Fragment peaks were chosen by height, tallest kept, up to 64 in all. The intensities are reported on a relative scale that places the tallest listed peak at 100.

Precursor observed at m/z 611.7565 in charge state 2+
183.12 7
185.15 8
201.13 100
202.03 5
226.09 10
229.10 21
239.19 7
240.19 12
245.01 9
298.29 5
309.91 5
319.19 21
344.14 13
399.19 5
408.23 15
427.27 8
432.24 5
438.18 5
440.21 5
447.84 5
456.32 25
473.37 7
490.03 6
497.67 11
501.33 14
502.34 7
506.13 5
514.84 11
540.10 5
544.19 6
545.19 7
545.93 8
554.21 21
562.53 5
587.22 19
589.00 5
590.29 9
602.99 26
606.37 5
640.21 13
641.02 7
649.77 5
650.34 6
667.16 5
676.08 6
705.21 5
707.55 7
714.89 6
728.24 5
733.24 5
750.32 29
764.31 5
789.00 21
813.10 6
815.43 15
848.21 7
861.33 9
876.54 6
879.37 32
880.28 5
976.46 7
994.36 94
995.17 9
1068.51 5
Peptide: DLDEYMHGDK
Estimated confidence: confident, 99%
Molecular formula: C51H75N13O20S | Calculated mass: 1221.4972 Da | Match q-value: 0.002
Peaks accounted for: 201.13 a2, 229.10 b2, 319.19 y3, 344.14 b3, 438.18 y4-H2O, 440.21 y7++, 456.32 y4, 497.67 y8++, 554.21 y9++, 587.22 y5, 602.99 p-H2O++, 733.24 y6-NH3, 750.32 y6, 861.33 y7-H2O, 879.37 y7, 880.28 y7 isotope, 976.46 y8-H2O, 994.36 y8, 995.17 y8 isotope

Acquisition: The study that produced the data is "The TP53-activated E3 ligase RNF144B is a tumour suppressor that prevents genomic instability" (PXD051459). The specimen is from Mus musculus. Experimental condition: material: oncogene-expressing (E1A, HRas G12V) mouse embryonic fibroblasts; genotype: control shRNA (Renilla); medium: DMEM with 10% FBS. Enzymatic digestion was performed using trypsin. Run on Orbitrap Eclipse, fragmented with HCD. Expect fragment mass errors of up to 0.5 m/z.